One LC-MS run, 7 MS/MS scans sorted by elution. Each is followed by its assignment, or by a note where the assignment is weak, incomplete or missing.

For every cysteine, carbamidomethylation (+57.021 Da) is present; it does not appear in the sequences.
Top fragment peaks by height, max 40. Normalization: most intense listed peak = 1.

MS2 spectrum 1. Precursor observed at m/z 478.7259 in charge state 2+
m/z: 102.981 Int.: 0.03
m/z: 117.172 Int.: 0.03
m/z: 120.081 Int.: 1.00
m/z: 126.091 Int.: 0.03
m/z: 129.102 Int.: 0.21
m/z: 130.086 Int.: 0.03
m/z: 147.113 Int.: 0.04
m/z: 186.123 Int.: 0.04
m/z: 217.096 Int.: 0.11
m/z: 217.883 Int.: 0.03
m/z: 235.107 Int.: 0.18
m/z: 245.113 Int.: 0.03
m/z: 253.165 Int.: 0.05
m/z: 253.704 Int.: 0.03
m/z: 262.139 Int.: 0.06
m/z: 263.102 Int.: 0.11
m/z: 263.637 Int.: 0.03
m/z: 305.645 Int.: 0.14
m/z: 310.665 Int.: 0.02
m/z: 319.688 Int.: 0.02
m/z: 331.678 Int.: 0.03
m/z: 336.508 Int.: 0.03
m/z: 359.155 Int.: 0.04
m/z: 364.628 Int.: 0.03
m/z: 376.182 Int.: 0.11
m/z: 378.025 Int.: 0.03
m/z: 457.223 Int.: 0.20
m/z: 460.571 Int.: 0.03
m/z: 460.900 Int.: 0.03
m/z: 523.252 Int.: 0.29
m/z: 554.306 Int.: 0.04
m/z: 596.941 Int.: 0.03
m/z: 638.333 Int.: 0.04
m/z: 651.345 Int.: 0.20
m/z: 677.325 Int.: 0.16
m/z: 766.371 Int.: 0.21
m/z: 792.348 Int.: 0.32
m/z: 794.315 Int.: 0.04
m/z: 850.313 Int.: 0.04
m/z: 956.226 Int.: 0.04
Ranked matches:
#1 FDK(ac)FNDK at M+1 0.90
Mods: acetylation on K3
Share of listed intensity explained: 51%
From protein: AMP deaminase 1 (Ampd1, Q3V1D3)
Location: 370-376
Fragment annotation:
m/z: 102.981 Int.: 0.03 (unassigned)
m/z: 117.172 Int.: 0.03 (unassigned)
m/z: 120.081 Int.: 1.00 (imm. F)
m/z: 126.091 Int.: 0.03 (imm. K(ac)-NH3)
m/z: 129.102 Int.: 0.21 (y1-H2O)
m/z: 130.086 Int.: 0.03 (y1-NH3)
m/z: 147.113 Int.: 0.04 (y1)
m/z: 186.123 Int.: 0.04 (unassigned)
m/z: 217.096 Int.: 0.11 (unassigned)
m/z: 217.883 Int.: 0.03 (unassigned)
m/z: 235.107 Int.: 0.18 (a2)
m/z: 245.113 Int.: 0.03 (y2-NH3)
m/z: 253.165 Int.: 0.05 (unassigned)
m/z: 253.704 Int.: 0.03 (unassigned)
m/z: 262.139 Int.: 0.06 (y2)
m/z: 263.102 Int.: 0.11 (b2)
m/z: 263.637 Int.: 0.03 (unassigned)
m/z: 305.645 Int.: 0.14 (unassigned)
m/z: 310.665 Int.: 0.02 (unassigned)
m/z: 319.688 Int.: 0.02 (unassigned)
m/z: 331.678 Int.: 0.03 (unassigned)
m/z: 336.508 Int.: 0.03 (unassigned)
m/z: 359.155 Int.: 0.04 (y3-NH3)
m/z: 364.628 Int.: 0.03 (unassigned)
m/z: 376.182 Int.: 0.11 (y3)
m/z: 378.025 Int.: 0.03 (unassigned)
m/z: 457.223 Int.: 0.20 (unassigned)
m/z: 460.571 Int.: 0.03 (unassigned)
m/z: 460.900 Int.: 0.03 (unassigned)
m/z: 523.252 Int.: 0.29 (y4)
m/z: 554.306 Int.: 0.04 (unassigned)
m/z: 596.941 Int.: 0.03 (unassigned)
m/z: 638.333 Int.: 0.04 (unassigned)
m/z: 651.345 Int.: 0.20 (unassigned)
m/z: 677.325 Int.: 0.16 (unassigned)
m/z: 766.371 Int.: 0.21 (unassigned)
m/z: 792.348 Int.: 0.32 (unassigned)
m/z: 794.315 Int.: 0.04 (unassigned)
m/z: 850.313 Int.: 0.04 (unassigned)
m/z: 956.226 Int.: 0.04 (unassigned)

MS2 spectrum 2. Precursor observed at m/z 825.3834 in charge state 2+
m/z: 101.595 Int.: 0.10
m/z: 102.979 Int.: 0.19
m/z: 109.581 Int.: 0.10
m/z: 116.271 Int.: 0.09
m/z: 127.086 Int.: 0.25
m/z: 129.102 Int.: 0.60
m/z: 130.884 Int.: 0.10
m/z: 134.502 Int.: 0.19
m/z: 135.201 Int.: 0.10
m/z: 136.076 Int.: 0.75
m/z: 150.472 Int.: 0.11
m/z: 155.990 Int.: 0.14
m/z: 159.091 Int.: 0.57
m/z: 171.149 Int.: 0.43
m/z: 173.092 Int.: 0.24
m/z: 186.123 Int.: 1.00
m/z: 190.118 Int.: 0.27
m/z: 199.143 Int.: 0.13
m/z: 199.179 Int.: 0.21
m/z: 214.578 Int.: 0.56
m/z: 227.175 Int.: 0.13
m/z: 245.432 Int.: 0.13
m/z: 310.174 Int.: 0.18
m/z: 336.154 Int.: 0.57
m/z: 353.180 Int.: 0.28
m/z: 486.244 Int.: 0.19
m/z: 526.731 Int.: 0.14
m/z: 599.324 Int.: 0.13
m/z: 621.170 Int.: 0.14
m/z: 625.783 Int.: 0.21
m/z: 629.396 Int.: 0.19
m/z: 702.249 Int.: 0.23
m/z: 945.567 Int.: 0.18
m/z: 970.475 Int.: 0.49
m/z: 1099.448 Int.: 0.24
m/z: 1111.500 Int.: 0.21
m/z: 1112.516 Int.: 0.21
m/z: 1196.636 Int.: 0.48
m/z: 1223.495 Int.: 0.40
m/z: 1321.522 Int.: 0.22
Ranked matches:
#1 VVGK(ac)PDPECEWYK at M+1 0.40
#2 other 0.60
Fragment annotation:
m/z: 101.595 Int.: 0.10 (unassigned)
m/z: 102.979 Int.: 0.19 (unassigned)
m/z: 109.581 Int.: 0.10 (unassigned)
m/z: 116.271 Int.: 0.09 (unassigned)
m/z: 127.086 Int.: 0.25 (unassigned)
m/z: 129.102 Int.: 0.60 (y1-H2O)
m/z: 130.884 Int.: 0.10 (unassigned)
m/z: 134.502 Int.: 0.19 (unassigned)
m/z: 135.201 Int.: 0.10 (unassigned)
m/z: 136.076 Int.: 0.75 (imm. Y)
m/z: 150.472 Int.: 0.11 (unassigned)
m/z: 155.990 Int.: 0.14 (unassigned)
m/z: 159.091 Int.: 0.57 (imm. W)
m/z: 171.149 Int.: 0.43 (a2)
m/z: 173.092 Int.: 0.24 (unassigned)
m/z: 186.123 Int.: 1.00 (unassigned)
m/z: 190.118 Int.: 0.27 (unassigned)
m/z: 199.143 Int.: 0.13 (b2)
m/z: 199.179 Int.: 0.21 (unassigned)
m/z: 214.578 Int.: 0.56 (unassigned)
m/z: 227.175 Int.: 0.13 (unassigned)
m/z: 245.432 Int.: 0.13 (unassigned)
m/z: 310.174 Int.: 0.18 (y2)
m/z: 336.154 Int.: 0.57 (unassigned)
m/z: 353.180 Int.: 0.28 (unassigned)
m/z: 486.244 Int.: 0.19 (unassigned)
m/z: 526.731 Int.: 0.14 (unassigned)
m/z: 599.324 Int.: 0.13 (unassigned)
m/z: 621.170 Int.: 0.14 (unassigned)
m/z: 625.783 Int.: 0.21 (unassigned)
m/z: 629.396 Int.: 0.19 (unassigned)
m/z: 702.249 Int.: 0.23 (unassigned)
m/z: 945.567 Int.: 0.18 (unassigned)
m/z: 970.475 Int.: 0.49 (unassigned)
m/z: 1099.448 Int.: 0.24 (unassigned)
m/z: 1111.500 Int.: 0.21 (unassigned)
m/z: 1112.516 Int.: 0.21 (unassigned)
m/z: 1196.636 Int.: 0.48 (unassigned)
m/z: 1223.495 Int.: 0.40 (y9)
m/z: 1321.522 Int.: 0.22 (unassigned)

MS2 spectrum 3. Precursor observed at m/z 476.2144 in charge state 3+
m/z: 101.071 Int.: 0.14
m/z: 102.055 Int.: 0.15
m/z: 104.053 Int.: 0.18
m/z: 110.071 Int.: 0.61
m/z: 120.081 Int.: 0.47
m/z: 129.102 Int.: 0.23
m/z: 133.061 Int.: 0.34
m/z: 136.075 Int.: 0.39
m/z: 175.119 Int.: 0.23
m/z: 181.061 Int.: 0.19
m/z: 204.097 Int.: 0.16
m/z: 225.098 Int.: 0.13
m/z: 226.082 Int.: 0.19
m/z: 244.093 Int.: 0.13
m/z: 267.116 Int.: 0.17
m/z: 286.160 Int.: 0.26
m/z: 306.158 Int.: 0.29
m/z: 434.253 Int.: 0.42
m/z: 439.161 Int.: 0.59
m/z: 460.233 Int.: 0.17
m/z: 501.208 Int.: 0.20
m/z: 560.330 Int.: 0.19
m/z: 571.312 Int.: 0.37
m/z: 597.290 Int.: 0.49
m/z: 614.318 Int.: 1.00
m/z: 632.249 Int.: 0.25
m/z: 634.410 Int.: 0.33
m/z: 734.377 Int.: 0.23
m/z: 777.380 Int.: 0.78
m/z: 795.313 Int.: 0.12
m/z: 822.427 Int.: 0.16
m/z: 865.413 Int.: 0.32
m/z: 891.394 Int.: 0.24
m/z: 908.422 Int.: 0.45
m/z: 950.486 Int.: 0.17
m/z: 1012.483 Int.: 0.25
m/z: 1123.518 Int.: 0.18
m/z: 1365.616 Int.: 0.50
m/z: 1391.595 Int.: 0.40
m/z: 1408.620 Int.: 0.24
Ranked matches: no reliable match

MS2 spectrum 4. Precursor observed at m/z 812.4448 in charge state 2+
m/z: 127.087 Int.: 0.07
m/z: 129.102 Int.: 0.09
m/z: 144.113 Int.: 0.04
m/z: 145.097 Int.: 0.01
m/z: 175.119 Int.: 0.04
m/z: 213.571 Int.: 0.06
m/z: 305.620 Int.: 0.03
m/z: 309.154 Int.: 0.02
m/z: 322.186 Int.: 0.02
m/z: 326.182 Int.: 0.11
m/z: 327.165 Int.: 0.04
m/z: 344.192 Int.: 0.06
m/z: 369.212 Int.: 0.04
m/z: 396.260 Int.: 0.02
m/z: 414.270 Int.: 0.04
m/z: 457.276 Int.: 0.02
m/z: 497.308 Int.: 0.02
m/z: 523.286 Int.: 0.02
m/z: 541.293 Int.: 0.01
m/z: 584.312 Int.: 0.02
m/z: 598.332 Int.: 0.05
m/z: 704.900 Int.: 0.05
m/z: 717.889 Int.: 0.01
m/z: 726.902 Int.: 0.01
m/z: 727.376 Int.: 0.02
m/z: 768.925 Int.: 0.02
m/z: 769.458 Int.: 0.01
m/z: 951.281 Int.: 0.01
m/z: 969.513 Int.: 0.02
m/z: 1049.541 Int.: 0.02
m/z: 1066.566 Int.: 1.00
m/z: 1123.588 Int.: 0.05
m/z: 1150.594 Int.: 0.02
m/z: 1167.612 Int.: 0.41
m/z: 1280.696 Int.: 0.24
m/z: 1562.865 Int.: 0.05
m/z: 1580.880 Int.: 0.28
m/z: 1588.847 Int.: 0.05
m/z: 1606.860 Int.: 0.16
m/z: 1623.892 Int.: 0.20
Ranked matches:
#1 ATK(ac)LTPNKEYIFR at M+1 0.90
#2 (ac)-ATKLTPNKEYIFR at M+1 0.05
The peaks do not settle the modification site.
Mods: acetylation on K3
Share of listed intensity explained: 54%
From protein: Titin (Ttn, A2ASS6)
Location: 15633-15645
Fragment annotation, taking the likeliest candidate:
m/z: 127.087 Int.: 0.07 (unassigned)
m/z: 129.102 Int.: 0.09 (unassigned)
m/z: 144.113 Int.: 0.04 (unassigned)
m/z: 145.097 Int.: 0.01 (a2)
m/z: 175.119 Int.: 0.04 (y1)
m/z: 213.571 Int.: 0.06 (unassigned)
m/z: 305.620 Int.: 0.03 (unassigned)
m/z: 309.154 Int.: 0.02 (unassigned)
m/z: 322.186 Int.: 0.02 (y2)
m/z: 326.182 Int.: 0.11 (unassigned)
m/z: 327.165 Int.: 0.04 (unassigned)
m/z: 344.192 Int.: 0.06 (unassigned)
m/z: 369.212 Int.: 0.04 (unassigned)
m/z: 396.260 Int.: 0.02 (unassigned)
m/z: 414.270 Int.: 0.04 (unassigned)
m/z: 457.276 Int.: 0.02 (unassigned)
m/z: 497.308 Int.: 0.02 (unassigned)
m/z: 523.286 Int.: 0.02 (unassigned)
m/z: 541.293 Int.: 0.01 (unassigned)
m/z: 584.312 Int.: 0.02 (y9^2+)
m/z: 598.332 Int.: 0.05 (y4)
m/z: 704.900 Int.: 0.05 (unassigned)
m/z: 717.889 Int.: 0.01 (unassigned)
m/z: 726.902 Int.: 0.01 (unassigned)
m/z: 727.376 Int.: 0.02 (y5)
m/z: 768.925 Int.: 0.02 (unassigned)
m/z: 769.458 Int.: 0.01 (unassigned)
m/z: 951.281 Int.: 0.01 (unassigned)
m/z: 969.513 Int.: 0.02 (y7)
m/z: 1049.541 Int.: 0.02 (y8-NH3)
m/z: 1066.566 Int.: 1.00 (y8)
m/z: 1123.588 Int.: 0.05 (unassigned)
m/z: 1150.594 Int.: 0.02 (y9-NH3)
m/z: 1167.612 Int.: 0.41 (y9)
m/z: 1280.696 Int.: 0.24 (y10)
m/z: 1562.865 Int.: 0.05 (unassigned)
m/z: 1580.880 Int.: 0.28 (unassigned)
m/z: 1588.847 Int.: 0.05 (unassigned)
m/z: 1606.860 Int.: 0.16 (unassigned)
m/z: 1623.892 Int.: 0.20 (unassigned)

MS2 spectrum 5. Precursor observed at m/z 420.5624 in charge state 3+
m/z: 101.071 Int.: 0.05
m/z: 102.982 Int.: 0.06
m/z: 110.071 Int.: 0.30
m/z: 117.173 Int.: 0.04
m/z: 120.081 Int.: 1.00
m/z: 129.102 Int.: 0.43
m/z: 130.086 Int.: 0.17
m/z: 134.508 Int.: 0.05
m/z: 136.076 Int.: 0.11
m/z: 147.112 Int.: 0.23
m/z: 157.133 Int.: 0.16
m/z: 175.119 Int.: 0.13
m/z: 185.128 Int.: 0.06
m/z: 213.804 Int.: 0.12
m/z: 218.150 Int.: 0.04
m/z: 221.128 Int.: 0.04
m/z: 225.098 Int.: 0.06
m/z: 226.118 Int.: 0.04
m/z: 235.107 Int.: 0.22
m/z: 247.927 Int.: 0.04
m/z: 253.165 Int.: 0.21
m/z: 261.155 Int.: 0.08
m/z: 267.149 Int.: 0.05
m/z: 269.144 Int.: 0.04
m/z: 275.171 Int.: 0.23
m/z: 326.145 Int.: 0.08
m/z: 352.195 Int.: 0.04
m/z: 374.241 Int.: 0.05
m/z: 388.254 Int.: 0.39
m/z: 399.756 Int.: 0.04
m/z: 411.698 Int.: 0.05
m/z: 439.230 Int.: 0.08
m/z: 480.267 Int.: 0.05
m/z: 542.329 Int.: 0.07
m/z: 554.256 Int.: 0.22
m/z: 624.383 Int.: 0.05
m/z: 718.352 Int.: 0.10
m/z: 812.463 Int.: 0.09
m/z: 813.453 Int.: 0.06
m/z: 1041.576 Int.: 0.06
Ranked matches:
#1 HSTLDFK(ac)LGAK at M+1 0.99
Mods: acetylation on K7
Share of listed intensity explained: 60%
From protein: Spermine synthase (Sms, P97355)
Location: 6-16
Fragment annotation:
m/z: 101.071 Int.: 0.05 (unassigned)
m/z: 102.982 Int.: 0.06 (unassigned)
m/z: 110.071 Int.: 0.30 (imm. H)
m/z: 117.173 Int.: 0.04 (unassigned)
m/z: 120.081 Int.: 1.00 (imm. F)
m/z: 129.102 Int.: 0.43 (y1-H2O)
m/z: 130.086 Int.: 0.17 (y1-NH3)
m/z: 134.508 Int.: 0.05 (unassigned)
m/z: 136.076 Int.: 0.11 (unassigned)
m/z: 147.112 Int.: 0.23 (y1)
m/z: 157.133 Int.: 0.16 (unassigned)
m/z: 175.119 Int.: 0.13 (unassigned)
m/z: 185.128 Int.: 0.06 (unassigned)
m/z: 213.804 Int.: 0.12 (unassigned)
m/z: 218.150 Int.: 0.04 (y2)
m/z: 221.128 Int.: 0.04 (unassigned)
m/z: 225.098 Int.: 0.06 (b2)
m/z: 226.118 Int.: 0.04 (unassigned)
m/z: 235.107 Int.: 0.22 (unassigned)
m/z: 247.927 Int.: 0.04 (unassigned)
m/z: 253.165 Int.: 0.21 (unassigned)
m/z: 261.155 Int.: 0.08 (unassigned)
m/z: 267.149 Int.: 0.05 (unassigned)
m/z: 269.144 Int.: 0.04 (unassigned)
m/z: 275.171 Int.: 0.23 (y3)
m/z: 326.145 Int.: 0.08 (b3)
m/z: 352.195 Int.: 0.04 (unassigned)
m/z: 374.241 Int.: 0.05 (unassigned)
m/z: 388.254 Int.: 0.39 (y4)
m/z: 399.756 Int.: 0.04 (unassigned)
m/z: 411.698 Int.: 0.05 (unassigned)
m/z: 439.230 Int.: 0.08 (b4)
m/z: 480.267 Int.: 0.05 (unassigned)
m/z: 542.329 Int.: 0.07 (unassigned)
m/z: 554.256 Int.: 0.22 (b5)
m/z: 624.383 Int.: 0.05 (unassigned)
m/z: 718.352 Int.: 0.10 (unassigned)
m/z: 812.463 Int.: 0.09 (unassigned)
m/z: 813.453 Int.: 0.06 (unassigned)
m/z: 1041.576 Int.: 0.06 (unassigned)

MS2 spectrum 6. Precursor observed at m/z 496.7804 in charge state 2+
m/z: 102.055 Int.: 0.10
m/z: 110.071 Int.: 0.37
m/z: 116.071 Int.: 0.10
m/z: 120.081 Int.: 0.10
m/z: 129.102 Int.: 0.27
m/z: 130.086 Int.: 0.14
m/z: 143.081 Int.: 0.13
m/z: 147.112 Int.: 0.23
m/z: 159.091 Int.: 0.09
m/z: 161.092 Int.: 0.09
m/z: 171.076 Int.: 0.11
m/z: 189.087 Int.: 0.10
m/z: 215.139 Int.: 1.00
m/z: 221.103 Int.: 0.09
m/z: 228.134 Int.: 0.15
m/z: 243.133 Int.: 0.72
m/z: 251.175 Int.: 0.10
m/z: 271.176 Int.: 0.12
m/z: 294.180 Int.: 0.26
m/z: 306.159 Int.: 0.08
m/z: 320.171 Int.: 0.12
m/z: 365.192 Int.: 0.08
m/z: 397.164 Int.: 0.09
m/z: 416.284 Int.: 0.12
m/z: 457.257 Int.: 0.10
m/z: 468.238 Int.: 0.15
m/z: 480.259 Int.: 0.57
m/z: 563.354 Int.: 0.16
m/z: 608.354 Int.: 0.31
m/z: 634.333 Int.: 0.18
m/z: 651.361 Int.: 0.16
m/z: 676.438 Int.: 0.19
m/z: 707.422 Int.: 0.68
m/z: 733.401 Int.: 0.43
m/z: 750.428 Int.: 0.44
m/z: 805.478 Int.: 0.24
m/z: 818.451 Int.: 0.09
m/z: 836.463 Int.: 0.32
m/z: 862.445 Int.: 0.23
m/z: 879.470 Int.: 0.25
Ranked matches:
#1 LEVK(carb)WFK 0.90
Mods: carbamylation on K4
Error: -2.9 ppm
Share of listed intensity explained: 58%
From protein: Myosin-binding protein C, slow-type (Mybpc1, A0A571BEN1)
Location: 268-274
Fragment annotation:
m/z: 102.055 Int.: 0.10 (imm. E)
m/z: 110.071 Int.: 0.37 (unassigned)
m/z: 116.071 Int.: 0.10 (unassigned)
m/z: 120.081 Int.: 0.10 (imm. F)
m/z: 129.102 Int.: 0.27 (y1-H2O)
m/z: 130.086 Int.: 0.14 (y1-NH3)
m/z: 143.081 Int.: 0.13 (unassigned)
m/z: 147.112 Int.: 0.23 (y1)
m/z: 159.091 Int.: 0.09 (imm. W)
m/z: 161.092 Int.: 0.09 (unassigned)
m/z: 171.076 Int.: 0.11 (unassigned)
m/z: 189.087 Int.: 0.10 (unassigned)
m/z: 215.139 Int.: 1.00 (a2)
m/z: 221.103 Int.: 0.09 (unassigned)
m/z: 228.134 Int.: 0.15 (unassigned)
m/z: 243.133 Int.: 0.72 (b2)
m/z: 251.175 Int.: 0.10 (unassigned)
m/z: 271.176 Int.: 0.12 (VK(carb) internal)
m/z: 294.180 Int.: 0.26 (y2)
m/z: 306.159 Int.: 0.08 (unassigned)
m/z: 320.171 Int.: 0.12 (unassigned)
m/z: 365.192 Int.: 0.08 (unassigned)
m/z: 397.164 Int.: 0.09 (unassigned)
m/z: 416.284 Int.: 0.12 (unassigned)
m/z: 457.257 Int.: 0.10 (VK(carb)W internal)
m/z: 468.238 Int.: 0.15 (unassigned)
m/z: 480.259 Int.: 0.57 (y3)
m/z: 563.354 Int.: 0.16 (unassigned)
m/z: 608.354 Int.: 0.31 (unassigned)
m/z: 634.333 Int.: 0.18 (y4-NH3)
m/z: 651.361 Int.: 0.16 (y4)
m/z: 676.438 Int.: 0.19 (unassigned)
m/z: 707.422 Int.: 0.68 (unassigned)
m/z: 733.401 Int.: 0.43 (y5-NH3)
m/z: 750.428 Int.: 0.44 (y5)
m/z: 805.478 Int.: 0.24 (unassigned)
m/z: 818.451 Int.: 0.09 (unassigned)
m/z: 836.463 Int.: 0.32 (unassigned)
m/z: 862.445 Int.: 0.23 (y6-NH3)
m/z: 879.470 Int.: 0.25 (y6)

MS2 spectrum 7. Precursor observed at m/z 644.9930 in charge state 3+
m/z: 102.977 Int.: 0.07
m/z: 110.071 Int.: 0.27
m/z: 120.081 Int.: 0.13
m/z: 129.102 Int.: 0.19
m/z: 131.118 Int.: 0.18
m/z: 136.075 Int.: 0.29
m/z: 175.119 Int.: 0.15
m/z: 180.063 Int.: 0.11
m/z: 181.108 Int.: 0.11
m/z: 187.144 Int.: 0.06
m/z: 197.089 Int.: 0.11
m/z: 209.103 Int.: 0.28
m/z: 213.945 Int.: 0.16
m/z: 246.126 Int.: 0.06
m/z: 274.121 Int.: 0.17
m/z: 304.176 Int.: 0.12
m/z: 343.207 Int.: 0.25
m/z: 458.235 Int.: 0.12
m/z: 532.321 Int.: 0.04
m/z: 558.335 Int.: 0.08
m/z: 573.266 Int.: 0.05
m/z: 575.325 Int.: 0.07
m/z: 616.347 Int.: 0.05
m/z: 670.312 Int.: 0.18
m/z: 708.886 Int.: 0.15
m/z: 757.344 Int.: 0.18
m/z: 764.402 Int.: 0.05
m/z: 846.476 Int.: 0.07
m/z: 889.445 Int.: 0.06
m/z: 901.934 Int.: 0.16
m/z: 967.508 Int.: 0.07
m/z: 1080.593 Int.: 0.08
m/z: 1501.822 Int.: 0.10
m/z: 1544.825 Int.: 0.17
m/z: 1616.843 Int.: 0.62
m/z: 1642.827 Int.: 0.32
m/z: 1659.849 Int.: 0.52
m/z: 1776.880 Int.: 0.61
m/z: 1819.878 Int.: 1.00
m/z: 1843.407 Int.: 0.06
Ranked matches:
#1 ICDQWDRLGTLTQK(carb)R 0.50
#2 other 0.50
Fragment annotation:
m/z: 102.977 Int.: 0.07 (unassigned)
m/z: 110.071 Int.: 0.27 (unassigned)
m/z: 120.081 Int.: 0.13 (unassigned)
m/z: 129.102 Int.: 0.19 (unassigned)
m/z: 131.118 Int.: 0.18 (unassigned)
m/z: 136.075 Int.: 0.29 (unassigned)
m/z: 175.119 Int.: 0.15 (y1)
m/z: 180.063 Int.: 0.11 (unassigned)
m/z: 181.108 Int.: 0.11 (unassigned)
m/z: 187.144 Int.: 0.06 (unassigned)
m/z: 197.089 Int.: 0.11 (unassigned)
m/z: 209.103 Int.: 0.28 (unassigned)
m/z: 213.945 Int.: 0.16 (unassigned)
m/z: 246.126 Int.: 0.06 (a2)
m/z: 274.121 Int.: 0.17 (b2)
m/z: 304.176 Int.: 0.12 (unassigned)
m/z: 343.207 Int.: 0.25 (unassigned)
m/z: 458.235 Int.: 0.12 (unassigned)
m/z: 532.321 Int.: 0.04 (unassigned)
m/z: 558.335 Int.: 0.08 (y9^2+)
m/z: 573.266 Int.: 0.05 (unassigned)
m/z: 575.325 Int.: 0.07 (y4)
m/z: 616.347 Int.: 0.05 (unassigned)
m/z: 670.312 Int.: 0.18 (unassigned)
m/z: 708.886 Int.: 0.15 (y11^2+)
m/z: 757.344 Int.: 0.18 (unassigned)
m/z: 764.402 Int.: 0.05 (y12-NH3^2+)
m/z: 846.476 Int.: 0.07 (y7)
m/z: 889.445 Int.: 0.06 (unassigned)
m/z: 901.934 Int.: 0.16 (y14-NH3^2+)
m/z: 967.508 Int.: 0.07 (unassigned)
m/z: 1080.593 Int.: 0.08 (unassigned)
m/z: 1501.822 Int.: 0.10 (unassigned)
m/z: 1544.825 Int.: 0.17 (y12)
m/z: 1616.843 Int.: 0.62 (unassigned)
m/z: 1642.827 Int.: 0.32 (y13-NH3)
m/z: 1659.849 Int.: 0.52 (y13)
m/z: 1776.880 Int.: 0.61 (unassigned)
m/z: 1819.878 Int.: 1.00 (y14)
m/z: 1843.407 Int.: 0.06 (unassigned)

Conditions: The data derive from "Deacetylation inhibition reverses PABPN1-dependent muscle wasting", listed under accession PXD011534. The biological material was derived from Mus musculus. The sample was digested using trypsin. The instrument in this experiment was Q Exactive.